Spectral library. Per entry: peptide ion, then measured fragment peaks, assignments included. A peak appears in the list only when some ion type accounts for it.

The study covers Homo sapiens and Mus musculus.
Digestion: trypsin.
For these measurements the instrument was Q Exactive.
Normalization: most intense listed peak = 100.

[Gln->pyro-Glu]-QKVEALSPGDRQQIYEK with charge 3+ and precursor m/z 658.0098
BEGIN PEAKS
136.075[32] imm Y
147.113[35] y1
222.123[27] b2-H2O
240.134[100] b2
242.149[20] internal QI
258.144[23] y2-H2O
276.155[19] y2
311.208[14] a3
321.191[36] b3-H2O
339.202[49] b3
439.218[25] y3
468.243[15] b4
534.290[33] y4-H2O
617.313[43] y10++
652.337[17] prec-NH3+++
660.828[69] y11++
717.372[43] y12++
752.892[57] y13++
753.391[60] y13++ iso1
817.413[66] y14++
866.945[33] y15++
867.447[41] y15++ iso1
1233.622[21] y10
END PEAKS
Probability: 99%